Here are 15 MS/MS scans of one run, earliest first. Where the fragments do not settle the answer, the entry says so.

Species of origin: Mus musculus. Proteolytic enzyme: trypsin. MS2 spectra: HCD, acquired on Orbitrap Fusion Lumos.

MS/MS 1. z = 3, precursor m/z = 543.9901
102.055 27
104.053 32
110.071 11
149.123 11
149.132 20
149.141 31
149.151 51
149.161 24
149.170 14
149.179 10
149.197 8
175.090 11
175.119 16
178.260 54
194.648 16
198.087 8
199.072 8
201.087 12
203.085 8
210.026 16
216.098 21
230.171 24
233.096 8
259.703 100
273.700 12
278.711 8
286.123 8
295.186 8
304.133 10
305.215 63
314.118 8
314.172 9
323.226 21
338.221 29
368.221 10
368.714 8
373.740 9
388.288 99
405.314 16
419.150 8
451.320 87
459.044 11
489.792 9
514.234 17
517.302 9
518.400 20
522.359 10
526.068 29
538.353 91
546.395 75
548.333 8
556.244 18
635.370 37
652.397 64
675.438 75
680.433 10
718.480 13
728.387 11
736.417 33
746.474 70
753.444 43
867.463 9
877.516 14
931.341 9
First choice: K(tmtpro)LEAMTNSK(tmtpro)
Assignment confidence: 0.85
Other candidates: (tmtpro)-KLEAMTNSK(tmtpro), probability 0.10
Chemical formula: C58[13C]14H126N14[15N]4O21S
Calculated mass: 1628.9417 Da
Observed mass: 1628.948 Da
Residues whose order the peaks leave open: K1-L2
Peaks accounted for for the leading candidate: 451.32 -> y1+, 538.35 -> y2+, 652.40 -> y3+, 753.44 -> y4+, 546.40 -> b2+, 273.70 -> b2++, 675.44 -> b3+, 338.22 -> b3++, 746.47 -> b4+, 373.74 -> b4++, 877.52 -> b5+, 635.37 -> y3-NH3+, 736.42 -> y4-NH3+, 368.22 -> y4-H2O++, 368.71 -> y4-NH3++, 867.46 -> y5-NH3+, 405.31 -> a1+, 518.40 -> a2+, 718.48 -> a4+, 175.09 -> AM-CO internal, 198.09 -> TN-H2O internal, 201.09 -> EA internal, 203.09 -> AM internal, 216.10 -> TN internal, 233.10 -> MT internal, 286.12 -> AMT-H2O internal, 304.13 -> AMT internal, 314.17 -> LEA internal, 102.06 -> imm. E, 104.05 -> imm. M, 305.22 -> intact tag

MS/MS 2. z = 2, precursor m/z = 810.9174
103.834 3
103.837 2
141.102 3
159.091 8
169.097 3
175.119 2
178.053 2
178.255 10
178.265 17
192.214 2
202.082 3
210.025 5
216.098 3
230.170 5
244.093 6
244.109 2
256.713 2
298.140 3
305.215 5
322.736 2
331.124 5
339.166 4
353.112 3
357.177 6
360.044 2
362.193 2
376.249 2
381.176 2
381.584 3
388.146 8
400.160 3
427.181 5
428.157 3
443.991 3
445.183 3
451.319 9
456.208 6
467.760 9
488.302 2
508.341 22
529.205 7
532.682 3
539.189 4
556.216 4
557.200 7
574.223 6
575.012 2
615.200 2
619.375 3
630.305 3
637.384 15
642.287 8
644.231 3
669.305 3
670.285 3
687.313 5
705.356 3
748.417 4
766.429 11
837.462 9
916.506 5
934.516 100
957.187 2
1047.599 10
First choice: WGSNELPAEEGK(tmtpro)
Assignment confidence: 0.99
Chemical formula: C65[13C]7H110N16[15N]2O24
Calculated mass: 1619.8116 Da
Observed mass: 1619.820 Da
Residues whose order the peaks leave open: W1-G2, S3-N4
Peaks accounted for: 451.32 -> y1+, 508.34 -> y2+, 637.38 -> y3+, 766.43 -> y4+, 837.46 -> y5+, 934.52 -> y6+, 467.76 -> y6++, 1047.60 -> y7+, 244.11 -> b2+, 445.18 -> b4+, 574.22 -> b5+, 687.31 -> b6+, 619.38 -> y3-H2O+, 748.42 -> y4-H2O+, 916.51 -> y6-H2O+, 428.16 -> b4-NH3+, 556.22 -> b5-H2O+, 557.20 -> b5-NH3+, 669.31 -> b6-H2O+, 670.29 -> b6-NH3+, 141.10 -> PA-CO internal, 169.10 -> PA internal, 202.08 -> SN internal, 216.10 -> NE-CO internal, 244.09 -> NE internal, 298.14 -> PAE internal, 331.12 -> SNE internal, 339.17 -> NEL-H2O internal, 357.18 -> NEL internal, 388.15 -> GSNE internal, 427.18 -> PAEE internal, 159.09 -> imm. W, 305.22 -> intact tag

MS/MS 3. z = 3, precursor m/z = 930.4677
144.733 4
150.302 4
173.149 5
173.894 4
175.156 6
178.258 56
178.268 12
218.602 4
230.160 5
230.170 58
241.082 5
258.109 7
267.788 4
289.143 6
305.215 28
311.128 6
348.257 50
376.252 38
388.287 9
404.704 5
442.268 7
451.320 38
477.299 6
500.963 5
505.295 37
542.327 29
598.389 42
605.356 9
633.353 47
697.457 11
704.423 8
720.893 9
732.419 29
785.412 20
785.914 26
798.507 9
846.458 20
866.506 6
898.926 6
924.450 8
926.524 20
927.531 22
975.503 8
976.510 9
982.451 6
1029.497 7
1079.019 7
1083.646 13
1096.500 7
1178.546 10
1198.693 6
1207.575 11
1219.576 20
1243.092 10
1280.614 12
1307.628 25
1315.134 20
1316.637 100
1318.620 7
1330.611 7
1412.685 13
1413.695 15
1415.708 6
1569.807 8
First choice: (tmtpro)-AEQVNEEDENQDRETVFK(tmtpro) selected as M+1
Assignment confidence: 0.70
Other candidates: (tmtpro)-AEQVNEEDEN(deam)QDRETVFK(tmtpro), probability 0.10; (tmtpro)-AEQVNEEDENQ(deam)DRETVFK(tmtpro), probability 0.05
Observed mass: 2788.381 Da (M+1 peak)
Peaks accounted for for the leading candidate: 451.32 -> y1+, 598.39 -> y2+, 697.46 -> y3+, 798.51 -> y4+, 1083.65 -> y6+, 542.33 -> y6++, 720.89 -> y9++, 1569.81 -> y10+, 785.41 -> y10++, 376.25 -> b1+, 505.30 -> b2+, 633.35 -> b3+, 732.42 -> b4+, 846.46 -> b5+, 975.50 -> b6+, 1219.58 -> b8+, 898.93 -> y12-NH3++, 1330.61 -> b9-H2O+, 348.26 -> a1+, 477.30 -> a2+, 605.36 -> a3+, 704.42 -> a4+, 924.45 -> p-NH3+++, 258.11 -> EQ internal, 305.22 -> intact tag, 785.91 -> y10++ iso1, 976.51 -> b6+ iso1

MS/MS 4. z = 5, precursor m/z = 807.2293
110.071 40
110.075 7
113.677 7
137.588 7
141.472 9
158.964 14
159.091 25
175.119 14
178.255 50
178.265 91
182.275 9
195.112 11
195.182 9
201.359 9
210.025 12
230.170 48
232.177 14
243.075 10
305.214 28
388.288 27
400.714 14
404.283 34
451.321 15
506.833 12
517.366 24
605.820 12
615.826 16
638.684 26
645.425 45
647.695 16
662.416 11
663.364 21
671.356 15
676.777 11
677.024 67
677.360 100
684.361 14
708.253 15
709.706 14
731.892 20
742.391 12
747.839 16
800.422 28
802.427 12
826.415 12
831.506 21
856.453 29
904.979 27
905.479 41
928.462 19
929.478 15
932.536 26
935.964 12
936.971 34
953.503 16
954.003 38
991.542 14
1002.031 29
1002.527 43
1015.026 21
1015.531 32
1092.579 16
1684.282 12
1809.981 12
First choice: (tmtpro)-VIQWC(cam)THHK(tmtpro)DDPPPPEDDENK(tmtpro)EK(tmtpro) selected as M+1
Assignment confidence: 0.99
Chemical formula: C153[13C]28H280N38[15N]8O54S
Calculated mass: 4030.1001 Da
Observed mass: 4031.110 Da (M+1 peak)
Residues whose order the peaks leave open: H7-D10, P15-N20, K21-E22
Peaks accounted for: 451.32 -> y1+, 506.83 -> y3++, 856.45 -> y9++, 904.98 -> y10++, 953.50 -> y11++, 1002.03 -> y12++, 404.28 -> b1+, 517.37 -> b2+, 645.43 -> b3+, 831.51 -> b4+, 991.54 -> b5+, 1092.58 -> b6+, 638.68 -> b10+++, 1015.03 -> b11++, 677.02 -> b11+++, 663.36 -> K(tmtpro)DD internal, 800.42 -> HK(tmtpro)DD internal, 110.07 -> imm. H, 159.09 -> imm. W, 305.21 -> intact tag, 677.36 -> b11+++ iso1, 905.48 -> y10++ iso1, 954.00 -> y11++ iso1, 1002.53 -> y12++ iso1, 1015.53 -> b11++ iso1

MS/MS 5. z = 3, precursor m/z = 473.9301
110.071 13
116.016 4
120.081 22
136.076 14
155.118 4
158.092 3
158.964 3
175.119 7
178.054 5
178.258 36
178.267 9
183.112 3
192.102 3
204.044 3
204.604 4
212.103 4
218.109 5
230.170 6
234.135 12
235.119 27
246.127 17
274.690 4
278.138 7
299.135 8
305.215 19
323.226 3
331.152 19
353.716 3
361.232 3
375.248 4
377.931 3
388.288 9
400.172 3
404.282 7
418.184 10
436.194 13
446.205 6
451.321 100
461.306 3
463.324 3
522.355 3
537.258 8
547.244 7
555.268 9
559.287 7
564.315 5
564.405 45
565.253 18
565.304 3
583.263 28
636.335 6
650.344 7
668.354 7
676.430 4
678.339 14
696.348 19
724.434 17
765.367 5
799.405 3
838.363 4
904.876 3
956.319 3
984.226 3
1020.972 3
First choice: HPNSFIC(cam)LK(tmtpro)
Assignment confidence: 0.99
Chemical formula: C58[13C]7H103N15[15N]2O16S
Calculated mass: 1418.7665 Da
Observed mass: 1418.768 Da
Residues whose order the peaks leave open: H1-P2, N3-S4
Peaks accounted for: 451.32 -> y1+, 564.41 -> y2+, 724.43 -> y3+, 235.12 -> b2+, 436.19 -> b4+, 583.26 -> b5+, 696.35 -> b6+, 331.15 -> b3-H2O+, 418.18 -> b4-H2O+, 565.25 -> b5-H2O+, 678.34 -> b6-H2O+, 838.36 -> b7-H2O+, 555.27 -> a5+, 668.35 -> a6+, 212.10 -> PN internal, 299.14 -> PNS internal, 446.21 -> PNSF internal, 559.29 -> PNSFI internal, 110.07 -> imm. H, 120.08 -> imm. F, 305.22 -> intact tag

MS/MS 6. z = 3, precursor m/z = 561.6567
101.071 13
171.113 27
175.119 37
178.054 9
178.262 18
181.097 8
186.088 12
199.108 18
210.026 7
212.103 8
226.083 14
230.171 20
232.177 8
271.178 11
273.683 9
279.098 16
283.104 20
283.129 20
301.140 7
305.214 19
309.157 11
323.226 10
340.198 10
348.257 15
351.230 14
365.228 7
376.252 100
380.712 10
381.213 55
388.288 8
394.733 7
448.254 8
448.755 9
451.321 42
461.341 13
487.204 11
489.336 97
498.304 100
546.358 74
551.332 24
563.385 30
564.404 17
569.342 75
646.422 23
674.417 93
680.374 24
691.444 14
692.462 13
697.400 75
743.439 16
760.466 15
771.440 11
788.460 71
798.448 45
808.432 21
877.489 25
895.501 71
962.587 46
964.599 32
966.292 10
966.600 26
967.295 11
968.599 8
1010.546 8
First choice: (tmtpro)-ALGQNPTQAE(-h2o)VLR
Assignment confidence: 0.85
Chemical formula: C67[13C]7H124N20[15N]2O22
Calculated mass: 1681.9436 Da
Observed mass: 1681.948 Da
Residues whose order the peaks leave open: E10-L12
Peaks accounted for: 175.12 -> y1+, 498.30 -> y4+, 569.34 -> y5+, 697.40 -> y6+, 798.45 -> y7+, 895.50 -> y8+, 448.25 -> y8++, 376.25 -> b1+, 489.34 -> b2+, 546.36 -> b3+, 674.42 -> b4+, 788.46 -> b5+, 271.18 -> y2-NH3+, 551.33 -> y5-H2O+, 680.37 -> y6-NH3+, 340.20 -> y6-H2O++, 877.49 -> y8-H2O+, 771.44 -> b5-NH3+, 348.26 -> a1+, 461.34 -> a2+, 646.42 -> a4+, 760.47 -> a5+, 171.11 -> LG internal, 181.10 -> PT-H2O internal, 186.09 -> GQ internal, 199.11 -> PT internal, 212.10 -> NP internal, 101.07 -> imm. Q, 305.21 -> intact tag

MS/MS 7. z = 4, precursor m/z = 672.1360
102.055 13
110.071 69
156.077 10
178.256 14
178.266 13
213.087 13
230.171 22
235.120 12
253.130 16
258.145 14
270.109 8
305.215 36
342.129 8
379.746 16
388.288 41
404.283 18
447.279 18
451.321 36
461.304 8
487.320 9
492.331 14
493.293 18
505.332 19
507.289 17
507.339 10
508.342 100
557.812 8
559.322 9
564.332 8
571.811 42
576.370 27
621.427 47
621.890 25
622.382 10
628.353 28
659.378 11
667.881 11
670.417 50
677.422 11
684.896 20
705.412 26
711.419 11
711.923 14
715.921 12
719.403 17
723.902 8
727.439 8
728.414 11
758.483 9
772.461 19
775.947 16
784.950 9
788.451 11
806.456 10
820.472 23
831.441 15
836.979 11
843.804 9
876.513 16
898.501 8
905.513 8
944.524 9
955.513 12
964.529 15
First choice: SAVADK(tmtpro)HELLSLASSNHLGK(tmtpro)
Assignment confidence: 0.99
Chemical formula: C105[13C]14H199N29[15N]4O36
Calculated mass: 2684.5107 Da
Observed mass: 2684.515 Da
Residues whose order the peaks leave open: S1-V3, A4-K6, S14-N16
Peaks accounted for: 451.32 -> y1+, 508.34 -> y2+, 621.43 -> y3+, 758.48 -> y4+, 379.75 -> y4++, 559.32 -> y8++, 659.38 -> y10++, 715.92 -> y11++, 772.46 -> y12++, 836.98 -> y13++, 905.51 -> y14++, 258.15 -> b3+, 876.51 -> b6+, 507.29 -> b7++, 571.81 -> b8++, 628.35 -> b9++, 684.90 -> b10++, 728.41 -> b11++, 784.95 -> b12++, 820.47 -> b13++, 964.53 -> b16++, 719.40 -> b11-H2O++, 775.95 -> b12-H2O++, 898.50 -> b15-H2O++, 955.51 -> b16-H2O++, 667.88 -> p-NH3++++, 102.06 -> imm. E, 110.07 -> imm. H, 305.22 -> intact tag

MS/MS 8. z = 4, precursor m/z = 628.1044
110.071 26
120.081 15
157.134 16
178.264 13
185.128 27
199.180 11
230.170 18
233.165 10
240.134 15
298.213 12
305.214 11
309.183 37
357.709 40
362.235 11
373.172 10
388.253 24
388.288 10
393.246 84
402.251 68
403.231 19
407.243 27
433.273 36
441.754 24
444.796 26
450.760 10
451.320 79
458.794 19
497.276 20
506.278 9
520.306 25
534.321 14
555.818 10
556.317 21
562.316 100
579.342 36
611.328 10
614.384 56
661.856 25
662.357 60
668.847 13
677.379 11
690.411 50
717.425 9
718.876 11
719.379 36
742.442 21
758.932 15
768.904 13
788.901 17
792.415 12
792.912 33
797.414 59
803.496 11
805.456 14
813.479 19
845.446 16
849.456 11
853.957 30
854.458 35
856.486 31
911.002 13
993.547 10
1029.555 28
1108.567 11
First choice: GAEK(tmtpro)LLGSLDIDHNQYK(tmtpro)
Assignment confidence: 0.99
Chemical formula: C99[13C]14H183N25[15N]4O34
Calculated mass: 2508.3833 Da
Observed mass: 2508.388 Da
Residues whose order the peaks leave open: G1-K4, S8-L9
Peaks accounted for: 451.32 -> y1+, 614.38 -> y2+, 742.44 -> y3+, 856.49 -> y4+, 993.55 -> y5+, 497.28 -> y5++, 1108.57 -> y6+, 611.33 -> y7++, 668.85 -> y8++, 768.90 -> y10++, 797.41 -> y11++, 853.96 -> y12++, 690.41 -> b4+, 803.50 -> b5+, 402.25 -> b5++, 458.79 -> b6++, 758.93 -> b12++, 788.90 -> y11-NH3++, 845.45 -> y12-NH3++, 393.25 -> b5-H2O++, 373.17 -> GSLD internal, 110.07 -> imm. H, 305.21 -> intact tag, 854.46 -> y12++ iso1

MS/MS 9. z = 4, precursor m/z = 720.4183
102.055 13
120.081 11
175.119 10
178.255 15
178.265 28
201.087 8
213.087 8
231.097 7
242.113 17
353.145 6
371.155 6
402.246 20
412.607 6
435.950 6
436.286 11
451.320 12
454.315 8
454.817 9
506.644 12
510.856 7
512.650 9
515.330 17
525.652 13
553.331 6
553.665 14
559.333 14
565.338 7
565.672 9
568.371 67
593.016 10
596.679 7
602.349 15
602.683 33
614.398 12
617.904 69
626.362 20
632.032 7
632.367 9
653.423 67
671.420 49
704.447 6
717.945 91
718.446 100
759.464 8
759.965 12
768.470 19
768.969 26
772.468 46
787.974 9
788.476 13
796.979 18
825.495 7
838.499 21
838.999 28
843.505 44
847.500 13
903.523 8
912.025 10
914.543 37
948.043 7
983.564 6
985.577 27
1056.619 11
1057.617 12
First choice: (tmtpro)-K(tmtpro)AVLDVAETGTEAAAATGVIGGIR
Assignment confidence: 0.99
Chemical formula: C113[13C]14H218N30[15N]4O40
Calculated mass: 2877.6421 Da
Observed mass: 2877.644 Da
Residues whose order the peaks leave open: K1-V3, G21-I23
Peaks accounted for: 175.12 -> y1+, 402.25 -> y4+, 515.33 -> y5+, 614.40 -> y6+, 671.42 -> y7+, 772.47 -> y8+, 843.51 -> y9+, 914.54 -> y10+, 985.58 -> y11+, 1056.62 -> y12+, 454.32 -> b3++, 510.86 -> b4++, 568.37 -> b5++, 617.90 -> b6++, 653.42 -> b7++, 717.95 -> b8++, 768.47 -> b9++, 796.98 -> b10++, 847.50 -> b11++, 912.03 -> b12++, 825.50 -> y9-H2O+, 759.46 -> b9-H2O++, 787.97 -> b10-H2O++, 838.50 -> b11-H2O++, 201.09 -> AE internal, 213.09 -> ET-H2O internal, 231.10 -> ET internal, 102.06 -> imm. E, 454.82 -> b3++ iso1, 718.45 -> b8++ iso1, 759.97 -> b9-H2O++ iso1, 768.97 -> b9++ iso1, 788.48 -> b10-H2O++ iso1, 839.00 -> b11-H2O++ iso1, 1057.62 -> y12+ iso1

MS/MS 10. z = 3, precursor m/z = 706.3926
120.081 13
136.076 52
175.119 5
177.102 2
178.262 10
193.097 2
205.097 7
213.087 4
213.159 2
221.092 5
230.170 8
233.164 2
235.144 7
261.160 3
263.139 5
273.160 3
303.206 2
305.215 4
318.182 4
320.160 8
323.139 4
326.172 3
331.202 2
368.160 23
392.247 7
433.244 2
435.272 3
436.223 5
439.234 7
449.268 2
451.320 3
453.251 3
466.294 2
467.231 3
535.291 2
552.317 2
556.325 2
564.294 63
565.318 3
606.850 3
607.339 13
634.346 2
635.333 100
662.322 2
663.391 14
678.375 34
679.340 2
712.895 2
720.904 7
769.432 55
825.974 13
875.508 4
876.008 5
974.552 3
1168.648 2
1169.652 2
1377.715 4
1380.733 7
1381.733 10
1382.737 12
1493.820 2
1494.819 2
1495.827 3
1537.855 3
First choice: FGYVLPDITK(tmtpro)DELFR
Assignment confidence: 0.99
Chemical formula: C94[13C]7H154N20[15N]2O27
Calculated mass: 2116.1529 Da
Observed mass: 2116.156 Da
Residues whose order the peaks leave open: F1-G2, D11-E12, L13-F14
Peaks accounted for: 175.12 -> y1+, 435.27 -> y3+, 679.34 -> y5+, 556.33 -> y6++, 606.85 -> y7++, 663.39 -> y8++, 720.90 -> y9++, 1537.86 -> y10+, 769.43 -> y10++, 825.97 -> y11++, 875.51 -> y12++, 205.10 -> b2+, 368.16 -> b3+, 467.23 -> b4+, 177.10 -> a2+, 439.23 -> a4+, 320.16 -> GYV internal, 326.17 -> LPD internal, 433.24 -> GYVL internal, 974.55 -> PDITK(tmtpro)D internal, 120.08 -> imm. F, 136.08 -> imm. Y, 305.22 -> intact tag, 876.01 -> y12++ iso1

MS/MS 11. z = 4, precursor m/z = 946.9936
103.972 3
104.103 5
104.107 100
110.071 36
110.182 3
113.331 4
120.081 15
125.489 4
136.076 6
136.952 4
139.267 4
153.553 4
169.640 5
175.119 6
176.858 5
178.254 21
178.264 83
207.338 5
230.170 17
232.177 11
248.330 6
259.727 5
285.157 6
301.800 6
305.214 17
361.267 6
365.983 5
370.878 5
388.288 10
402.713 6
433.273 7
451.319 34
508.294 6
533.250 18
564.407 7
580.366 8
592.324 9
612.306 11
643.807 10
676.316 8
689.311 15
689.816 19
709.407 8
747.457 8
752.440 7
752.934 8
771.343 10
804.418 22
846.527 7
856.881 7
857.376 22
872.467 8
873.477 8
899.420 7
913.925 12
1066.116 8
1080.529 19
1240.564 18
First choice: (tmtpro)-QEQNFEC(cam)HYN(deam)GILETLAQK(tmtpro)YEEK(tmtpro)
Assignment confidence: 0.45
Other candidates: (tmtpro)-QEQNFEC(cam)HYNGILETLAQK(tmtpro)YEEK(tmtpro) selected as M+1, probability 0.45
Observed mass: 3783.945 Da
Peaks accounted for for the leading candidate: 451.32 -> y1+, 580.37 -> y2+, 709.41 -> y3+, 872.47 -> y4+, 752.44 -> y7++, 433.27 -> b1+, 804.42 -> b4+, 1080.53 -> b6+, 1240.56 -> b7+, 689.31 -> b8++, 856.88 -> b11++, 110.07 -> imm. H, 120.08 -> imm. F, 136.08 -> imm. Y, 305.21 -> intact tag, 689.82 -> b8++ iso1, 873.48 -> y4+ iso1

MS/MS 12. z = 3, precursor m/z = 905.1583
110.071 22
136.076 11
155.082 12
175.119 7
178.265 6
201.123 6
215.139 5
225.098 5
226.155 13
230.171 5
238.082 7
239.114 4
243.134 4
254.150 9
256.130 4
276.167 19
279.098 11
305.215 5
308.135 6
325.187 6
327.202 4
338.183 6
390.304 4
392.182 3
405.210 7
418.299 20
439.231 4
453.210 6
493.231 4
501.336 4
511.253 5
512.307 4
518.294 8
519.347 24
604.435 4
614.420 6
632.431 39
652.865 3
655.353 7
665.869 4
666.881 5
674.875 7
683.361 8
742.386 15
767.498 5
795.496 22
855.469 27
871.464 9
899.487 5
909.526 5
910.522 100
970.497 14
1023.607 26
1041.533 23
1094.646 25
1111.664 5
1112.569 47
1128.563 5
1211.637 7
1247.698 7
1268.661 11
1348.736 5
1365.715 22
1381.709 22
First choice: (tmtpro)-LTLYDIAH(ox)TPGVAADLSHIETR
Assignment confidence: 0.90
Chemical formula: C114[13C]7H194N30[15N]2O38
Calculated mass: 2712.4407 Da
Observed mass: 2712.453 Da
Residues whose order the peaks leave open: none
Peaks accounted for: 175.12 -> y1+, 276.17 -> y2+, 405.21 -> y3+, 518.29 -> y4+, 655.35 -> y5+, 742.39 -> y6+, 855.47 -> y7+, 970.50 -> y8+, 1041.53 -> y9+, 1112.57 -> y10+, 1211.64 -> y11+, 1268.66 -> y12+, 1365.72 -> y13+, 683.36 -> y13++, 418.30 -> b1+, 519.35 -> b2+, 632.43 -> b3+, 795.50 -> b4+, 910.52 -> b5+, 1023.61 -> b6+, 1094.65 -> b7+, 1247.70 -> b8+, 1348.74 -> b9+, 674.88 -> b9++, 501.34 -> b2-H2O+, 614.42 -> b3-H2O+, 665.87 -> b9-H2O++, 390.30 -> a1+, 604.44 -> a3+, 767.50 -> a4+, 899.49 -> p-NH3+++, 155.08 -> PG internal, 201.12 -> LS internal, 215.14 -> TL internal, 225.10 -> AH(ox) internal, 243.13 -> IE internal, 254.15 -> PGV internal, 256.13 -> TPG internal, 279.10 -> YD internal, 325.19 -> PGVA internal, 338.18 -> IAH(ox) internal, 392.18 -> LYD internal, 439.23 -> IAH(ox)T internal, 453.21 -> DIAH(ox) internal, 493.23 -> TLYD internal, 511.25 -> PGVAAD internal, 110.07 -> imm. H, 136.08 -> imm. Y, 305.22 -> intact tag

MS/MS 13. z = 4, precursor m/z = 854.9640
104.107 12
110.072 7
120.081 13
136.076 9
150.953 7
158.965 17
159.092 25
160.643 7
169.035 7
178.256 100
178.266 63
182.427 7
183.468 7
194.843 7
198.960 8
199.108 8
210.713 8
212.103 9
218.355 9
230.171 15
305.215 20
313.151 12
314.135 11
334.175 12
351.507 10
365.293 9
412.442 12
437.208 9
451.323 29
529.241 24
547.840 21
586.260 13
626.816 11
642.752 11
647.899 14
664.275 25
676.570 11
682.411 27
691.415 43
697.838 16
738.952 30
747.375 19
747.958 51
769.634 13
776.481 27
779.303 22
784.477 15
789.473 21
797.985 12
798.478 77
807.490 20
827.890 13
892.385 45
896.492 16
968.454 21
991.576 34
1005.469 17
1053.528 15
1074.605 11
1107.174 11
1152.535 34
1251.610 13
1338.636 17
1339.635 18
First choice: (tmtpro)-DK(tmtpro)LELSSITPNTGISVFIIDC(cam)EEAR selected as M+1
Assignment confidence: 0.95
Chemical formula: C137[13C]14H249N33[15N]4O49S
Calculated mass: 3414.8202 Da
Observed mass: 3415.827 Da (M+1 peak)
Residues whose order the peaks leave open: D1-E4, L5-S6, P10-I14, C21-R25
Peaks accounted for: 664.28 -> y5+, 779.30 -> y6+, 892.39 -> y7+, 1005.47 -> y8+, 1152.54 -> y9+, 1251.61 -> y10+, 1338.64 -> y11+, 547.84 -> b4++, 647.90 -> b6++, 691.42 -> b7++, 747.96 -> b8++, 798.48 -> b9++, 682.41 -> b7-H2O++, 738.95 -> b8-H2O++, 789.47 -> b9-H2O++, 1074.61 -> b15-NH3++, 313.15 -> TPN internal, 334.18 -> SVF internal, 120.08 -> imm. F, 305.22 -> intact tag, 1339.64 -> y11+ iso1

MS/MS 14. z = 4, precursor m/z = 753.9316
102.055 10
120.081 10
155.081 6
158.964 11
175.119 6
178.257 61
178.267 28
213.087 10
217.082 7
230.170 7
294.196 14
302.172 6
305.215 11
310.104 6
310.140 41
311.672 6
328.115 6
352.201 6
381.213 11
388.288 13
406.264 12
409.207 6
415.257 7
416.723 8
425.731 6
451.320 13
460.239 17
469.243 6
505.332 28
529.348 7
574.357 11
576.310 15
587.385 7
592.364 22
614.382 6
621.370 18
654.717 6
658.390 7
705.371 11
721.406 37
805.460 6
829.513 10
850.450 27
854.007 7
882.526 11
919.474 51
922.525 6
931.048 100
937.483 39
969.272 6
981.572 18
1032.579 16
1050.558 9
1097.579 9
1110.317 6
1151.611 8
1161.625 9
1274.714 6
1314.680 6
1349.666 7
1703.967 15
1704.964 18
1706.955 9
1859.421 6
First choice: (tmtpro)-TVSQ(deam)ESLTPGK(tmtpro)LEINFEQLLR selected as M+1
Assignment confidence: 0.90
Chemical formula: C122[13C]14H225N29[15N]4O42
Calculated mass: 3010.6836 Da
Observed mass: 3011.697 Da (M+1 peak)
Residues whose order the peaks leave open: I14-N15, Q18-L20
Peaks accounted for: 175.12 -> y1+, 529.35 -> y4+, 658.39 -> y5+, 805.46 -> y6+, 1032.58 -> y8+, 1161.63 -> y9+, 1274.71 -> y10+, 854.01 -> y11++, 882.53 -> y12++, 931.05 -> y13++, 981.57 -> y14++, 654.72 -> y14+++, 406.26 -> b1+, 505.33 -> b2+, 592.36 -> b3+, 721.41 -> b4+, 850.45 -> b5+, 937.48 -> b6+, 1050.56 -> b7+, 1151.61 -> b8+, 574.36 -> b3-H2O+, 919.47 -> b6-H2O+, 155.08 -> PG internal, 217.08 -> SQ(deam) internal, 302.17 -> SLT internal, 587.39 -> PGK(tmtpro) internal, 829.51 -> PGK(tmtpro)LE internal, 102.06 -> imm. E, 120.08 -> imm. F, 305.22 -> intact tag

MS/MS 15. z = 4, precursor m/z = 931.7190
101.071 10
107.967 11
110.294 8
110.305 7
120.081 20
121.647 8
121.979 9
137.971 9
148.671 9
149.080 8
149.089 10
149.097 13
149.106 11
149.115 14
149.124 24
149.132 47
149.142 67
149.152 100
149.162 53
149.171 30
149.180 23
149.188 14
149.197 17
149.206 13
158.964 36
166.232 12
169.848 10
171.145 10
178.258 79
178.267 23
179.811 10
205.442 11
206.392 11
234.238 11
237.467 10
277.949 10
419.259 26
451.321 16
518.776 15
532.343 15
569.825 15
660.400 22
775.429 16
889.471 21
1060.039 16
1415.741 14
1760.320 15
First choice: (tmtpro)-NLQDNFQEDPVQMSMIIYNC(cam)LK(tmtpro)EER selected as M+1
Assignment confidence: 0.90
Chemical formula: C148[13C]14H258N38[15N]4O51S3
Calculated mass: 3721.8399 Da
Observed mass: 3722.847 Da (M+1 peak)
Residues whose order the peaks leave open: F6-V11, Q12-I17, Y18-R25
Peaks accounted for: 1415.74 -> y8+, 1060.04 -> y14++, 419.26 -> b1+, 532.34 -> b2+, 660.40 -> b3+, 775.43 -> b4+, 889.47 -> b5+, 101.07 -> imm. Q, 120.08 -> imm. F